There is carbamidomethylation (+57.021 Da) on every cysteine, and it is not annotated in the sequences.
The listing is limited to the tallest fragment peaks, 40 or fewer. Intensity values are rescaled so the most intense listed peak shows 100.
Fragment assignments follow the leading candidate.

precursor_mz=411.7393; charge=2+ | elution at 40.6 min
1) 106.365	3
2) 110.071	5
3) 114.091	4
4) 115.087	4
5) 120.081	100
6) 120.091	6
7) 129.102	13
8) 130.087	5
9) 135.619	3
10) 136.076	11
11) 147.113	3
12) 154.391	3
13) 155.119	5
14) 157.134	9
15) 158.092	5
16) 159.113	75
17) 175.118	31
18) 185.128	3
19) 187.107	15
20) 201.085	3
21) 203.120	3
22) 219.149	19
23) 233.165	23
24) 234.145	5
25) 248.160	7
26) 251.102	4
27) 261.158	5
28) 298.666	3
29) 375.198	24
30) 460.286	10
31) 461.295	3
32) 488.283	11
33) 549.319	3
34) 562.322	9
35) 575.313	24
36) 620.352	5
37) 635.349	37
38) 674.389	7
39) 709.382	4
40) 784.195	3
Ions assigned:
y1 +K 147.113
y2 +T 248.160
y6 562.322
y7 +F 709.382
b2 +LF 261.158
b6 575.313
y1-H2O 129.102
y1-NH3 130.087
a2 233.165
immonium F 120.081
Shortlist:
1. LFGTGVTK: 95%
Modifications: none
Chemical formula: C38H63N9O11
Share of listed intensity explained: 37%
Bonds covered: 4 of 7
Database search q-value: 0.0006
Protein: Uncharacterized protein (Rmet_0431, Q1LRA9)
Residues whose order the peaks leave open: G3-V6

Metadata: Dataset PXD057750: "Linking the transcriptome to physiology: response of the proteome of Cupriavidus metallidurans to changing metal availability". The sample originates from Cupriavidus metallidurans CH34. Proteolytic enzyme: trypsin. The fragmentation method was HCD, and the measurements were made on Orbitrap Exploris 480.